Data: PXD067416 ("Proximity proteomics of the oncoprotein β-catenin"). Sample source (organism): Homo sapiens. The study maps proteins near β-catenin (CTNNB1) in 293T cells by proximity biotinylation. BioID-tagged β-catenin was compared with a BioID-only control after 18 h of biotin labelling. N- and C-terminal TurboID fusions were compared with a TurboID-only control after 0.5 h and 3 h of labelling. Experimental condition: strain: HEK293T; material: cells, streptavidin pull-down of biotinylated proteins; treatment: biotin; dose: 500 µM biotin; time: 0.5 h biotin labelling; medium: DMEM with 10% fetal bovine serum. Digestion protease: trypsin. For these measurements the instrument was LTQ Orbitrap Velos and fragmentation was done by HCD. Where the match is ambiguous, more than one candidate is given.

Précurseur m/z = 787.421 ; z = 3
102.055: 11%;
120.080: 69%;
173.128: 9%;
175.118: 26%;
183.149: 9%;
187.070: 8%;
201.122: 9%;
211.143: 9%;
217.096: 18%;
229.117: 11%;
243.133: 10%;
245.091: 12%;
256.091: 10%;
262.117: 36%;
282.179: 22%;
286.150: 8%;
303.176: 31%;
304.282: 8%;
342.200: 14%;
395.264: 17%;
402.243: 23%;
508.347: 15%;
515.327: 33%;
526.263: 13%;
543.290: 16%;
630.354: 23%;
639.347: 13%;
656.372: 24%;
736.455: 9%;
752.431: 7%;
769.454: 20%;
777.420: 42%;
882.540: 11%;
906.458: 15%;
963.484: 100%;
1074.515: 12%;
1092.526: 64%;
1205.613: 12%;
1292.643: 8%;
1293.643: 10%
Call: FNPLALLLDASLEGEFDLVQR
ID confidence: 99%
Bond coverage: 16 of 20
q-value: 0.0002
Source protein: Apoptosis-stimulating of p53 protein 1 (PPP1R13B, Q96KQ4)
Residues: 886-906
Measured neutral mass: 2359.241 Da
Assignments: 102.055 = immonium E | 120.080 = immonium F | 173.128 = internal SL-CO | 175.118 = y1 | 183.149 = internal PL-CO | 187.070 = internal DA | 201.122 = internal SL | 211.143 = internal PL | 229.117 = internal LD | 243.133 = internal LE | 245.091 = b2-NH3 | 262.117 = b2 | 282.179 = internal PLA | 286.150 = y2-NH3 | 303.176 = y2 | 342.200 = internal LLD | 395.264 = internal PLAL | 402.243 = y3 | 508.347 = internal PLALL | 515.327 = y4 | 526.263 = b5-NH3 | 543.290 = b5 | 630.354 = y5 | 639.347 = b6-NH3 | 656.372 = b6 | 752.431 = b7-NH3 | 769.454 = b7 | 777.420 = y6 | 882.540 = b8 | 906.458 = y7 | 963.484 = y8 | 1074.515 = y9-H2O | 1092.526 = y9 | 1205.613 = y10 | 1292.643 = y11 | 1293.643 = y11 13C